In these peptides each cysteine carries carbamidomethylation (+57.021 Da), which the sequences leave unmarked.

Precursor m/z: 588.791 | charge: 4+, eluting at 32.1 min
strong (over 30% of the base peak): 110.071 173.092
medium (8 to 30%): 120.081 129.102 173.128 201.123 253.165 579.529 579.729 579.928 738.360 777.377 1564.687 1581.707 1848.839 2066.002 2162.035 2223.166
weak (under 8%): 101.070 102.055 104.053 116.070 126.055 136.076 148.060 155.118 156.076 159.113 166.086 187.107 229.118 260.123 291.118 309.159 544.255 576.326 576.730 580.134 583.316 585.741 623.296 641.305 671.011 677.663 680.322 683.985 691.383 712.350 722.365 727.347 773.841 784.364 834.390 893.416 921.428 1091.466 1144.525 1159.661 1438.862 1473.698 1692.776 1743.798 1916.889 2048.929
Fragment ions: Q immonium (101.070) | E immonium (102.055) | M immonium (104.053) | H immonium (110.071) | Y immonium (136.076) | a2 (159.113) | y2 (173.092) | b2 (187.107) | y3 (260.123) | b19^3 (727.347) | b13-18^2 (773.841) | b7 (784.364) | b8 (921.428) | b13 (1564.687) | b14 (1692.776) | b19-18 (2162.035)
Assignment: SVM(ox)HEALHNHYTQKSLSLSPG
Probability correct: 90%
Runners-up: none close
Mods: oxidation on M3
Elemental formula: C101H158N30O33S
Theoretical neutral mass: 2351.1328 Da
Explained intensity: 39%
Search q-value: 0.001
Species: Homo sapiens

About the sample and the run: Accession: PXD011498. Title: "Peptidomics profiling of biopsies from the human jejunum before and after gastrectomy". Sampled organism(s): Homo sapiens. Conditions of this sample: material: jejunum biopsy tissue; extract: peptides, guanidine HCl homogenate, acetonitrile precipitation, HLB solid phase extraction, reduced and alkylated. Measurement was carried out with no protease digestion. Source instrument: Q Exactive.